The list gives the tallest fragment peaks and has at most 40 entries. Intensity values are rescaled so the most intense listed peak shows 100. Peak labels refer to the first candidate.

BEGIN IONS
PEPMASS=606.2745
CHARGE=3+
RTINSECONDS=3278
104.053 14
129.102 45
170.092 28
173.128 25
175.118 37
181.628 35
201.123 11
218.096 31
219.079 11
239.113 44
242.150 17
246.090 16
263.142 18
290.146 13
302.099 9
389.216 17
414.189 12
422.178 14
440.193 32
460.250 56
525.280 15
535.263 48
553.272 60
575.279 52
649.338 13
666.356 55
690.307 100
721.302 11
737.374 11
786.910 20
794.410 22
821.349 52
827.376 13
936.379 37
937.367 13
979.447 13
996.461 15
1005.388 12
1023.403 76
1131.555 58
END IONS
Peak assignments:
104.053 → immonium M
173.128 → SI-CO internal
175.118 → y1
201.123 → SI internal
239.113 → b2
242.150 → LQ internal
290.146 → y2
302.099 → DDA internal
389.216 → y3
422.178 → b4-H2O
440.193 → b4
460.250 → y4
525.280 → a5
535.263 → b5-H2O
553.272 → b5
575.279 → y5
649.338 → b6-NH3
666.356 → b6
690.307 → y6
794.410 → b7
821.349 → y7
936.379 → y8
979.447 → b9-NH3
996.461 → b9
1005.388 → y9-H2O
1023.403 → y9
Likeliest peptide: THNSILQSDMDDAVDR
Est. probability: 99%
Modified residues: none
Elemental formula: C72H117N23O30S
Calculated mass: 1815.8057 Da
Backbone bonds with an ion: 13 of 15
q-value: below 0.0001
Observed mass: 1815.802 Da

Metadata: Source organism: Arabidopsis thaliana. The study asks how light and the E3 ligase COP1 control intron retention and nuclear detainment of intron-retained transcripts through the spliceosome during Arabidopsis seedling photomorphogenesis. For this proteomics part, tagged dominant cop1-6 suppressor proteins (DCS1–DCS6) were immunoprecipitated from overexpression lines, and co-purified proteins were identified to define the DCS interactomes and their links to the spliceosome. Experimental condition: genotype: DCS2 overexpression (YFP tag); treatment: immunoprecipitation bait DCS2 (YFP tag). Protease for the digest: trypsin. Instrument: Orbitrap Fusion, HCD.